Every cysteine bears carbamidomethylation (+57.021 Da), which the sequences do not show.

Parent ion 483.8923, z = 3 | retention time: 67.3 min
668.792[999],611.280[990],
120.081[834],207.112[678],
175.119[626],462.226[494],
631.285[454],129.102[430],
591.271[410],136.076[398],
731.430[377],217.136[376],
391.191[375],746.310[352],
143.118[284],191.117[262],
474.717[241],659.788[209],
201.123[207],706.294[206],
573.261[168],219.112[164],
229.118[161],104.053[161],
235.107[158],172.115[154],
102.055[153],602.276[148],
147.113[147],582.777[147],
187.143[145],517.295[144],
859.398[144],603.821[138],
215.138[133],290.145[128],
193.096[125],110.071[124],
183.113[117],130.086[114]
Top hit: IDMRDIDEATDR, 99%
Formula: C57H96N18O24S; Monoisotopic mass: 1448.6566 Da; Precursor mass error: -1.0 ppm; Residues the ladder does not order: M3-D5
Fragment assignments: y11^2+ = 668.792, y10^2+ = 611.280, y1 = 175.119, y4 = 462.226, b5 = 631.285, y5 = 591.271, y3 = 391.191, y11-H2O^2+ = 659.788, a2 = 201.123, y6 = 706.294, y5-H2O = 573.261, b2 = 229.118, imm M = 104.053, imm E = 102.055, y10-H2O^2+ = 602.276, b7 = 859.398, y2 = 290.145

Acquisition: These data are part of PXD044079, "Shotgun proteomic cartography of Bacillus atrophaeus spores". The sample comes from Bacillus atrophaeus ATCC 9372. Experimental condition: strain: ATCC 9372; material: spores; extract: SDS-PAGE single band, trypsin digest. The proteins had been digested by trypsin. MS instrument: Q Exactive HF.